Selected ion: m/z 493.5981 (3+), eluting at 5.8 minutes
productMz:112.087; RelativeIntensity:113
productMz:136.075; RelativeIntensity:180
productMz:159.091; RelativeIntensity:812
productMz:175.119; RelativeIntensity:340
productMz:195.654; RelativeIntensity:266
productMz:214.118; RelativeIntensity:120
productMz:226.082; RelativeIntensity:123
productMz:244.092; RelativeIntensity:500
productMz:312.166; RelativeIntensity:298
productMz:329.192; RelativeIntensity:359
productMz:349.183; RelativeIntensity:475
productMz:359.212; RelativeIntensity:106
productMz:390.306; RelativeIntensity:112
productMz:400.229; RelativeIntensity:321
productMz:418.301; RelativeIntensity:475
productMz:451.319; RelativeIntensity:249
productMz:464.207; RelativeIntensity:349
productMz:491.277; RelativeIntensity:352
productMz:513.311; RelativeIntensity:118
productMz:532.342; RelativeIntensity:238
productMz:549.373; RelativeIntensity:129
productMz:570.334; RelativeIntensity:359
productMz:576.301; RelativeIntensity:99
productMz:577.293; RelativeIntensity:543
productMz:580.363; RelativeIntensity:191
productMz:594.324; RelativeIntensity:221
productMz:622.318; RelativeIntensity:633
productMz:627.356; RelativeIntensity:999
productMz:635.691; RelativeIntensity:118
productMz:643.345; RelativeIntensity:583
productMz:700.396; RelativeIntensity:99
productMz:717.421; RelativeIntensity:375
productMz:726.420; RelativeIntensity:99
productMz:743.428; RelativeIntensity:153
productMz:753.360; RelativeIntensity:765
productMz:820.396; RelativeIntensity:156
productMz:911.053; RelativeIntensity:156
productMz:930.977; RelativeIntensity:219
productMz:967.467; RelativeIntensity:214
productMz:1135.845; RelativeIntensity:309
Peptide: (+304.21)-GEMMVGGLAPGR
Reliability: 99%
PTMs: a TMTpro tag on the N-terminus
Elemental formula: C56[13C]7H108N16[15N]2O18S2
Theoretical neutral mass: 1477.7706 Da
Bonds covered: 9 of 11
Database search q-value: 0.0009
Source protein: Glial fibrillary acidic protein (GFAP, P14136)
Residues: 18-29
Protein's organism: Homo sapiens
Precursor neutral mass: 1477.772 Da
Residues whose order the peaks leave open: G1-E2, P10-G11
Interpreted peaks:
* 627.356 = y7
* 753.360 = b4
* 622.318 = b3
* 329.192 = y3
* 570.334 = y6
* 491.277 = b2
* 175.119 = y1
* 400.229 = y4
* 312.166 = y3-NH3
* 594.324 = a3
* 214.118 = int(VGG)
* 513.311 = y5
* 112.087 = immonium R-NH3
* 726.420 = y8

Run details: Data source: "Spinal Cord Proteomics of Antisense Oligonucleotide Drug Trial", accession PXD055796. The biological source of the sample is Homo sapiens. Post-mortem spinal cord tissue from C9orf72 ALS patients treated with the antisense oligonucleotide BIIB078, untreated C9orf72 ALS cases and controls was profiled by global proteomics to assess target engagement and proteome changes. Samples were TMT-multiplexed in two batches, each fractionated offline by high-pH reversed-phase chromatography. Conditions of this sample: run type: fraction series; material: spinal cord tissue; extract: high-pH reversed-phase peptide fraction; fraction: 86. The sample was digested using trypsin. Mass spectrometer: Orbitrap Astral. Fragmentation method: HCD.